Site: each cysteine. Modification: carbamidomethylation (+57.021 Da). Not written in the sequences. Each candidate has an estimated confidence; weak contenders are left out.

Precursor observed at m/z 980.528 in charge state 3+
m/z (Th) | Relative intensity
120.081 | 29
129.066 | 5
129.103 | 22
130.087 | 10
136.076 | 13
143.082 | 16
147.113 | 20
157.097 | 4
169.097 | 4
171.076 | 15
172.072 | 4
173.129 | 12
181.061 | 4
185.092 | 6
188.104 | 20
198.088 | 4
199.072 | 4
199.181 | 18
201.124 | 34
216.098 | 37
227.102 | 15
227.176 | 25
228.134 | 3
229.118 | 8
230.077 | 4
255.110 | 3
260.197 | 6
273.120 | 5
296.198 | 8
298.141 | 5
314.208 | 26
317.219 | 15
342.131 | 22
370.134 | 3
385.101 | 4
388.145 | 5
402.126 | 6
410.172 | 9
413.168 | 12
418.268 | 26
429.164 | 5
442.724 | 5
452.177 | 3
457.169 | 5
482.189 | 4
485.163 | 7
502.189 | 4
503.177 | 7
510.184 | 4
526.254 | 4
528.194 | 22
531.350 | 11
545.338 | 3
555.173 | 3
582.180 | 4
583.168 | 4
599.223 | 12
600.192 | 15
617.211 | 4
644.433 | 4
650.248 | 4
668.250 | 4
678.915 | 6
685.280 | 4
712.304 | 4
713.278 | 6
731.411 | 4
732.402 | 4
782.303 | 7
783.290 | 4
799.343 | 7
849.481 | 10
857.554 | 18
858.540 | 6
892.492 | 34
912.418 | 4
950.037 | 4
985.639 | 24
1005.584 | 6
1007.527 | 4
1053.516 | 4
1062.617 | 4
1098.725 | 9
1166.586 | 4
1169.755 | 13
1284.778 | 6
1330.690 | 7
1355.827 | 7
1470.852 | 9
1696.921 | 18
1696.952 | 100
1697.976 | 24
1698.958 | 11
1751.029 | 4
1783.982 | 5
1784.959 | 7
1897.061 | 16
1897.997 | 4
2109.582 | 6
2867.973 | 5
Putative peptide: NTGNDDLSIILSPEDADALKNVLLTGLK
Probability: 99%
Competing matches: none
Monoisotopic mass: 2938.5499 Da; Matched intensity: 66%; Bonds covered: 21 of 27; From protein: V-type ATP synthase subunit E (atpE, A0A0B7GQ60); Protein positions: 118-145; Precursor neutral mass: 2938.562 Da
Labelled peaks:
| m/z | ion |
|---|---|
| 147.113 | y1 +K |
| 260.197 | y2 +L |
| 317.219 | y3 +G |
| 418.268 | y4 +T |
| 531.350 | y5 +L |
| 644.433 | y6 +L |
| 857.554 | y8 +NV |
| 985.639 | y9 +K |
| 1098.725 | y10 +L |
| 1169.755 | y11 +A |
| 1284.778 | y12 +D |
| 1355.827 | y13 +A |
| 1470.852 | y14 +D |
| 1696.952 | y16 +PE |
| 1783.982 | y17 +S |
| 892.492 | y17^2 |
| 1897.061 | y18 +L |
| 1005.584 | y19^2 +I |
| 216.098 | b2 +NT |
| 273.120 | b3 +G |
| 502.189 | b5 +ND |
| 617.211 | b6 +D |
| 129.103 | y1-18 |
| 130.087 | y1-17 |
| 201.124 | y4-17^2 |
| 314.208 | y6-17^2 |
| 198.088 | b2-18 |
| 199.072 | b2-17 |
| 255.110 | b3-18 |
| 370.134 | b4-17 |
| 485.163 | b5-17 |
| 600.192 | b6-17 |
| 713.278 | b7-17 |
| 912.418 | b9-18 |
| 188.104 | a2 |
| 157.097 | int. SP-28 |
| 172.072 | int. GN |
| 185.092 | int. SP |
| 199.181 | int. II-28 |
| 227.102 | int. PE |
| 227.176 | int. II |
| 229.118 | int. DL |
| 230.077 | int. ND |
| 342.131 | int. PED |
| 388.145 | int. TGND |
| 402.126 | int. GNDD |
| 413.168 | int. PEDA |
| 429.164 | int. SPED |
| 528.194 | int. PEDAD |

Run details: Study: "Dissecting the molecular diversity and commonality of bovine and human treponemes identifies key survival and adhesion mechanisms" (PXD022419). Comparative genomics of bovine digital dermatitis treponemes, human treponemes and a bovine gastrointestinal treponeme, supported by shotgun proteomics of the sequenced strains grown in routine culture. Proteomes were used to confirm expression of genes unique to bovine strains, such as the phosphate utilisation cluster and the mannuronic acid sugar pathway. Experimental condition: material: cell pellet. The sample was digested using trypsin. Mass spectrometer: Q Exactive.